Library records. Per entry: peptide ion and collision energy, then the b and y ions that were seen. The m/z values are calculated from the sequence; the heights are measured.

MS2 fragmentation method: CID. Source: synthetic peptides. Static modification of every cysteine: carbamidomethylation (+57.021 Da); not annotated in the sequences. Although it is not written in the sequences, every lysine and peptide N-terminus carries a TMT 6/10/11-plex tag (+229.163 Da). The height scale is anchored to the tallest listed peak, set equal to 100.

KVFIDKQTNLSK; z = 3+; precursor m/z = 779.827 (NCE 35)
(376.276 13) "y1"
(417.286 1) "b3 2+"
(463.308 7) "y2"
(473.828 2) "b4 2+"
(531.342 8) "b5 2+"
(576.392 5) "y3"
(587.428 9) "b1"
(638.903 100) "y7 2+"
(686.497 5) "b2"
(690.435 8) "y4"
(696.417 7) "y8 2+"
(709.971 9) "b6 2+"
(752.959 5) "y9 2+"
(791.482 7) "y5"
(824.524 7) "b8 2+"
(826.493 15) "y10 2+"
(833.565 6) "b3"
(876.027 10) "y11 2+"
(881.545 13) "b9 2+"
(919.541 4) "y6"
(938.087 12) "b10 2+"
(946.649 4) "b4"
(981.603 7) "b11 2+"
(1061.676 46) "b5"
(1276.799 4) "y7"
(1391.826 1) "y8"

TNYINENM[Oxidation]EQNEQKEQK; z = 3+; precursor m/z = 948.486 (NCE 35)
(504.334 50) "y2"
(559.850 50) "y5 2+"
(721.408 50) "b4"
(745.422 100) "y8 2+"
(964.494 50) "b6"
(1062.026 50) "y13 2+"
(1118.693 50) "y5"
(1170.562 100) "b15 2+"
(1225.572 50) "b8"

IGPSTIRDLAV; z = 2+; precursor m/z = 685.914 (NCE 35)
(343.254 36) "b1"
(343.713 5) "y6 2+"
(400.276 22) "b2"
(437.753 1) "y8 2+"
(477.800 20) "b7 2+"
(486.280 5) "y9 2+"
(497.328 3) "b3"
(514.790 3) "y10 2+"
(535.314 98) "b8 2+"
(573.336 14) "y5"
(584.361 14) "b4"
(591.856 45) "b9 2+"
(627.374 84) "b10 2+"
(787.467 5) "y7"
(798.492 16) "b6"
(874.499 2) "y8"
(954.593 2) "b7"
(971.552 33) "y9"
(1028.573 100) "y10"
(1069.620 2) "b8"
(1182.704 2) "b9"

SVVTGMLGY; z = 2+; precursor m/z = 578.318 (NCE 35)
(182.081 10) "y1"
(239.103 24) "y2"
(352.187 29) "y3"
(416.271 5) "b2"
(483.227 2) "y4"
(515.339 37) "b3"
(540.249 20) "y5"
(616.387 7) "b4"
(641.296 32) "y6"
(673.408 15) "b5"
(740.365 7) "y7"
(804.449 100) "b6"
(917.533 63) "b7"
(974.554 27) "b8"